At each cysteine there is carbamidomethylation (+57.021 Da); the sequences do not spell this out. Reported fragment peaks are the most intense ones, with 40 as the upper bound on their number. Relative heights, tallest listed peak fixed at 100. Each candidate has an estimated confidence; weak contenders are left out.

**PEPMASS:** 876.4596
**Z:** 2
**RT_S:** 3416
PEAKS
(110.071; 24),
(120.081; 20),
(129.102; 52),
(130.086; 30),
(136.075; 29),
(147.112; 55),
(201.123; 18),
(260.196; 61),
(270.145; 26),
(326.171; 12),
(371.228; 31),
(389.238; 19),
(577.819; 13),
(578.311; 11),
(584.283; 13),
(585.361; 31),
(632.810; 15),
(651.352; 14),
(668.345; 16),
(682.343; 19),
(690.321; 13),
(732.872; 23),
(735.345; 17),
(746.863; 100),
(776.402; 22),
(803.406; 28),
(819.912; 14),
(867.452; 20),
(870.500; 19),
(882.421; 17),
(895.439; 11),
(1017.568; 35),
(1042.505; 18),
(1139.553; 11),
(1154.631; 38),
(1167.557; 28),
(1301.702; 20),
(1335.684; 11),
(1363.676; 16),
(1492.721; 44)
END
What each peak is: 147.112 y1 +K; 260.196 y2 +L; 389.238 y3 +E; 585.361 y5 +PV; 870.500 y7 +RE; 1017.568 y8 +F; 1154.631 y9 +H; 577.819 y9^2; 1301.702 y10 +F; 651.352 y10^2; 776.402 y12^2 +SY; 819.912 y13^2 +S; 201.123 b2 +LS; 735.345 b6; 882.421 b7 +F; 1167.557 b9 +RE; 584.283 b9^2; 632.810 b10^2 +P; 1363.676 b11 +V; 682.343 b11^2; 1492.721 b12 +E; 746.863 b12^2; 803.406 b13^2 +L; 129.102 y1-H2O; 130.086 y1-NH3; 371.228 y3-H2O; 270.145 b3-H2O; 1335.684 a11; 867.452 prec-H2O^2; 326.171 int EPV; 110.071 H immonium; 120.081 F immonium; 136.075 Y immonium
Suggested sequence: LSSYFHFREPVELK
Reliability: high
Also possible: -
PTMs: none; Molecular formula: C83H122N20O22; Precursor mass error: +0.2 ppm; Matched intensity: 90%; Bond coverage: 11 of 13; Organism: Homo sapiens; Residues whose order the peaks leave open: S3-Y4, R8-E9

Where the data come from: This sample is of Homo sapiens origin. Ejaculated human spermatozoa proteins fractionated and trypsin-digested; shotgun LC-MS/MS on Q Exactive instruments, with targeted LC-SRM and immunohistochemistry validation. Conditions of this sample: material: ejaculated spermatozoa. The digestion used trypsin. Frag. method: HCD.